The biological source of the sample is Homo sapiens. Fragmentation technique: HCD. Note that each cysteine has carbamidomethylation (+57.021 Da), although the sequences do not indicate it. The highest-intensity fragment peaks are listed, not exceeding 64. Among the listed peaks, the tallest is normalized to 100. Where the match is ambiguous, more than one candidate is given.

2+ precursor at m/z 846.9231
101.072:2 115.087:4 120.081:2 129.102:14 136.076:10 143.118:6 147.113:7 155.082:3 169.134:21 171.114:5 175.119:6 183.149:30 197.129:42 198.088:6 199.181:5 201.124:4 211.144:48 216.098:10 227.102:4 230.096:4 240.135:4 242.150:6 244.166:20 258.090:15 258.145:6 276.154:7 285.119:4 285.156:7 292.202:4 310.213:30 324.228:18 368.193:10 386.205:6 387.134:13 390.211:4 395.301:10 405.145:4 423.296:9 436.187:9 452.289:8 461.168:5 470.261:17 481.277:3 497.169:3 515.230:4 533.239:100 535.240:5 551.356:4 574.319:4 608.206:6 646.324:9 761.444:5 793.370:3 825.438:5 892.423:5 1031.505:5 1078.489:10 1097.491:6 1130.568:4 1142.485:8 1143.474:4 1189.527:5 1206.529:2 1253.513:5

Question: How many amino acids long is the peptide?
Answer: Its length is 14 residues.

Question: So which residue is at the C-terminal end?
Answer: It is lysine (K).

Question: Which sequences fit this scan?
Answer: VPLIQGEYM[+15.9949]IPCEK (secure, 99%)

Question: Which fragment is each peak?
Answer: [(101.072, "immonium Q"), (129.102, "y1-H2O"), (136.076, "immonium Y"), (147.113, "y1"), (169.134, "a2"), (183.149, "internal PL-CO"), (197.129, "b2"), (211.144, "internal PL"), (230.096, "internal PC-CO"), (242.150, "internal IQ"), (258.090, "internal PC"), (258.145, "y2-H2O"), (276.154, "y2"), (292.202, "b3-H2O"), (310.213, "b3"), (324.228, "internal PLI"), (387.134, "internal PCE"), (395.301, "a4"), (423.296, "b4"), (436.187, "y3"), (452.289, "internal PLIQ"), (497.169, "internal GEYM[+15.9949]"), (515.230, "y4-H2O"), (533.239, "y4"), (551.356, "b5"), (646.324, "y5"), (892.423, "y7-CH4SO"), (1078.489, "y9-CH4SO"), (1142.485, "y9"), (1253.513, "y10-NH3")]

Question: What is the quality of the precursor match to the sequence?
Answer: theoretical_mz=846.9204; error=+3.2 ppm.

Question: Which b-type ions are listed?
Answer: b2, b3, b4 and b5.

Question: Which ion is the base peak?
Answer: For m/z 533.239, the assignment is y4: the last 4 residues (PCEK), charge 1+.

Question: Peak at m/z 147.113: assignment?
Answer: Peak at m/z 147.113, assigned y1: the last residue (K), charge 1+.